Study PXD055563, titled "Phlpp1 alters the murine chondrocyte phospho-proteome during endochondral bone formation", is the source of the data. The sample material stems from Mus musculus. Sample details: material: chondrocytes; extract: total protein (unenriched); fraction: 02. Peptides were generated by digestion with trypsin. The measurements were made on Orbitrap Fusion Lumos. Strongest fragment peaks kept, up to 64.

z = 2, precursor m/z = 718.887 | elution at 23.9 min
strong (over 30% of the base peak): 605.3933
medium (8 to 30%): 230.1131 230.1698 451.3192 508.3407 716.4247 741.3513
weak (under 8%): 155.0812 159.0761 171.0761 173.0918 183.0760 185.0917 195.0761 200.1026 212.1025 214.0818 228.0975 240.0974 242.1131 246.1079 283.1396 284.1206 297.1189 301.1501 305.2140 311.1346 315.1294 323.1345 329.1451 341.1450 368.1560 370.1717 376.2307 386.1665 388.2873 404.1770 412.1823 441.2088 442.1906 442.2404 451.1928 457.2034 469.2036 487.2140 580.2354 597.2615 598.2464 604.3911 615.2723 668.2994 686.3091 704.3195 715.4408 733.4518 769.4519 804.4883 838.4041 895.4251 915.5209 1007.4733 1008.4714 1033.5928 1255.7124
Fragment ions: 155.0812 [internal PG]; 159.0761 [b2]; 173.0918 [internal AT]; 200.1026 [internal QA]; 212.1025 [internal TQ-H2O]; 228.0975 [b3-H2O]; 230.1131 [internal TQ]; 246.1079 [b3]; 283.1396 [internal QPG]; 301.1501 [internal ATQ]; 305.2140 [whole tag]; 315.1294 [b4-H2O]; 386.1665 [b5-H2O]; 404.1770 [b5]; 451.3192 [y1]; 487.2140 [b6-H2O]; 508.3407 [y2]; 605.3933 [y3]; 615.2723 [b7-H2O]; 686.3091 [b8-H2O]; 704.3195 [b8]; 715.4408 [y4-H2O]; 716.4247 [y4-NH3]; 733.4518 [y4]; 804.4883 [y5]; 915.5209 [y6-NH3]; 1033.5928 [y7]
Candidate: TGSSATQAQPGK(tmtpro)
Probability: 0.99
Formula: C53[13C]7H102N16[15N]2O22
Explained intensity: 65%
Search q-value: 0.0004
Protein: Treacle protein (Tcof1, O08784)
Location: 807-818
Observed mass: 1435.759 Da
Stretches of unproven order: T1-G2, S4-A5, T6-Q7